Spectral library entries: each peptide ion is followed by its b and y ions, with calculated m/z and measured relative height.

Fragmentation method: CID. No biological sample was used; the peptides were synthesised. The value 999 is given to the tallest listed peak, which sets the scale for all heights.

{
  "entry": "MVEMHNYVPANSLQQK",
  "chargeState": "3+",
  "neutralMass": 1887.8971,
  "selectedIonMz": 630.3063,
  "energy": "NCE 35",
  "mz": [202.119,231.116,275.171,359.198,360.159,403.230,443.243,453.186,492.777,502.720,516.314,551.246,574.309,586.765,603.346,643.786,687.302,699.860,717.389,742.301,743.844,788.426,807.874,829.901,871.903,879.436,885.479,905.364,984.547,1004.433,1101.486,1172.523,1373.598],
  "intensity": [1,6,4,13,3,24,999,125,36,623,21,30,8,68,21,14,17,3,67,3,40,22,17,90,17,14,948,185,14,478,2,3,3],
  "assignment": ["y3^2","b2","y2","y6^2","b3","y3","y8^2","b7^2","y9^2","b8^2","y4","b9^2","y10^2","b10^2","y5","b11^2","b12^2","y12^2","y6","b6","b13^2","y7","b14^2","y14^2","b15^2","y15^2","y8","b7","y9","b8","b9","b10","b12"]
}

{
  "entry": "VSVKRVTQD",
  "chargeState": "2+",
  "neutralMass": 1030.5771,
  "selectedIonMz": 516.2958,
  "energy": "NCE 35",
  "mz": [187.108,207.639,262.103,286.176,309.664,335.224,363.151,373.711,385.748,414.271,423.246,449.777,462.219,466.762,570.372,618.321,669.441,746.416,770.488,845.484,898.547,932.516],
  "intensity": [84,1,65,10,4,6,66,127,25,36,499,472,52,999,103,283,157,325,125,162,14,50],
  "assignment": ["b2","b4^2","y2","b3","y5^2","b6^2","y3","y6^2","b7^2","b4","y7^2","b8^2","y4","y8^2","b5","y5","b6","y6","b7","y7","b8","y8"]
}

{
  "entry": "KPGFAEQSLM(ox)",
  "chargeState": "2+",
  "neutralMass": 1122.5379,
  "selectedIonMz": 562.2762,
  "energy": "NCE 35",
  "mz": [166.053,226.155,251.145,279.137,283.176,315.666,366.169,379.695,423.211,430.245,479.753,494.228,501.282,623.271,630.325,694.308,758.383,841.376,845.415,898.398,958.499,995.450],
  "intensity": [140,30,1,86,2,1,65,2,9,88,31,62,51,17,110,72,191,6,164,60,999,8],
  "assignment": ["y1","b2","b5^2","y2","b3","b6^2","y3","b7^2","b8^2","b4","b9^2","y4","b5","y5","b6","y6","b7","y7","b8","y8","b9","y9"]
}

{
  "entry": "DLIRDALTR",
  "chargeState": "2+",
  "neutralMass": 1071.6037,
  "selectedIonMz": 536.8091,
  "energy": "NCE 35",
  "mz": [175.119,229.118,276.167,307.169,342.202,366.212,389.251,399.229,422.754,449.753,460.288,479.296,498.303,575.315,613.330,684.367,731.416,797.452,844.500,898.499],
  "intensity": [40,21,16,1,6,14,15,2,22,6,287,999,58,74,260,22,3,84,1,93],
  "assignment": ["y1","b2","y2","b5^2","b3","y6^2","y3","b7^2","y7^2","b8^2","y4","y8^2","b4","y5","b5","b6","y6","b7","y7","b8"]
}

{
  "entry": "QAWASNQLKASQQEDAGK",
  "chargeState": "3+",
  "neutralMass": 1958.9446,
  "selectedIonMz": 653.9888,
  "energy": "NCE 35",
  "mz": [200.103,204.134,275.171,324.153,386.182,388.183,390.198,431.699,457.219,467.217,514.270,519.241,531.265,544.251,587.807,593.304,647.299,657.333,658.294,708.857,721.363,752.374,775.358,785.884,786.353,787.892,843.398,862.390,878.916,899.437,907.427,916.450,933.427,1027.532,1061.522,1174.606,1302.665],
  "intensity": [27,34,167,12,55,17,64,52,26,54,9,112,210,16,465,15,93,9,2,274,11,999,103,8,8,745,35,134,2,40,71,42,166,6,29,1,2],
  "assignment": ["b2","y2","y3","y6^2","b3","y7^2","y4","y8^2","b4","y9^2","b9^2","y5","y10^2","b5","y11^2","b11^2","y6","b12^2","b6","y13^2","b13^2","y14^2","y7","b14^2","b7","y15^2","b15^2","y8","b16^2","b8","b17^2","y17^2","y9","b9","y10","y11","y12"]
}

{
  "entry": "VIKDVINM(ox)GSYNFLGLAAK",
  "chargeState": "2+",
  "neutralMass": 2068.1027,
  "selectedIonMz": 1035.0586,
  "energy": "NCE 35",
  "mz": [289.187,341.255,402.271,456.282,459.293,537.287,542.295,555.350,572.377,644.324,668.434,675.840,701.345,719.445,749.374,782.477,805.916,807.421,833.488,834.427,864.935,926.487,928.982,929.512,962.006,985.524,986.534,996.551,1073.566,1083.583,1140.605,1236.629,1287.640,1350.672,1401.683,1497.741,1514.767,1610.825,1613.836,1667.846,1728.863,1780.930,1851.967,1856.958,1923.004],
  "intensity": [17,35,58,343,304,36,7,211,235,24,339,11,21,184,29,167,23,16,261,144,15,83,999,999,66,120,138,195,73,192,748,96,346,87,878,107,438,148,143,37,193,144,79,3,12],
  "assignment": ["y3","b3","y4","b4","y5","b10^2","y10^2","b5","y6","y12^2","b6","b12^2","y13^2","y7","b13^2","b7","b14^2","y15^2","y8","b15^2","y16^2","b17^2","y17^2","b8","b18^2","y18^2","b9","y9","b10","y10","y11","b11","y12","b12","y13","b13","y14","b14","y15","b15","y16","b16","b17","y17","b18"]
}

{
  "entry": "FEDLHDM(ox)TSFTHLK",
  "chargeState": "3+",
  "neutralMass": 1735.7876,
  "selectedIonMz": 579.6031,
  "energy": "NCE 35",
  "mz": [199.132,260.197,277.118,321.648,323.190,379.161,392.145,397.256,417.229,452.679,498.303,503.203,505.229,546.719,548.261,616.790,620.253,642.288,645.372,673.332,730.846,732.404,739.306,757.315,795.367,795.848,833.452,904.351,980.487,1005.398,1092.430,1095.514,1239.499,1340.546,1345.657],
  "intensity": [3,15,109,15,13,17,44,15,13,12,50,20,25,34,38,120,4,24,108,120,999,80,40,25,260,260,31,13,16,9,4,5,1,2,2],
  "assignment": ["y3^2","y2","b2","b5^2","y5^2","b6^2","b3","y3","y7^2","b7^2","y4","b8^2","b4","b9^2","y9^2","y10^2","b10^2","b5","y5","y11^2","y12^2","y6","b12^2","b6","y13^2","b13^2","y7","b7","y8","b8","b9","y9","b10","b11","y11"]
}

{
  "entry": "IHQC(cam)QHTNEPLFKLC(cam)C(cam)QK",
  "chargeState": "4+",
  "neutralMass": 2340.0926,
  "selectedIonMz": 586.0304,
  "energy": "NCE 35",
  "mz": [190.108,218.105,251.150,270.123,275.171,279.475,298.120,302.473,328.498,334.153,340.487,354.662,366.193,379.209,398.544,402.682,415.853,418.710,435.202,441.558,453.206,453.547,479.572,492.244,510.227,539.240,545.268,548.786,574.749,595.233,597.312,601.627,623.275,636.307,654.971,661.833,667.298,679.817,697.657,708.317,718.855,732.336,743.343,753.351,769.379,804.357,817.399,836.412,837.908,873.941,901.937,905.405,981.953,983.480,1019.448,1096.564,1098.001,1114.511,1148.490,1193.617,1245.543,1322.660,1358.627,1537.750],
  "intensity": [14,3,492,14,15,10,6,6,21,22,8,80,2,93,15,54,16,111,63,18,54,54,13,105,61,38,66,186,395,184,482,8,36,15,230,96,74,173,999,345,209,78,369,227,334,52,39,100,82,16,26,7,26,60,6,4,3,2,11,21,1,5,3,1],
  "assignment": ["b3^2","y3^2","b2","b4^2","y2","y6^3","y4^2","b7^3","y7^3","b5^2","b8^3","y5^2","y8^3","b3","y9^3","b6^2","b10^3","y6^2","y3","y10^3","b7^2","b11^3","y11^3","y7^2","b8^2","b4","b13^3","y8^2","b9^2","y4","y9^2","y14^3","b10^2","b15^3","y15^3","y10^2","b5","b11^2","y16^3","y5","y11^2","b17^3","y17^3","b12^2","y12^2","b6","b13^2","y6","y13^2","b14^2","y14^2","b7","y15^2","y7","b8","y8","b17^2","y17^2","b9","y9","b10","y10","b11","y12"]
}

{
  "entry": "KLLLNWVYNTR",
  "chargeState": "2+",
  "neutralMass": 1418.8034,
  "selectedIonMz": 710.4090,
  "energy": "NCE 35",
  "mz": [242.186,276.167,355.270,384.742,390.210,434.276,468.354,476.735,515.808,533.277,553.273,582.397,589.819,623.353,646.362,652.341,768.477,838.421,867.545,952.464,1030.608,1065.548,1144.651,1178.632,1245.699,1291.716],
  "intensity": [48,35,100,10,109,16,245,26,12,11,543,102,96,45,121,567,125,738,188,999,88,614,37,674,56,306],
  "assignment": ["b2","y2","b3","b6^2","y3","b7^2","b4","y7^2","b8^2","y8^2","y4","b5","y9^2","b10^2","y10^2","y5","b6","y6","b7","y7","b8","y8","b9","y9","b10","y10"]
}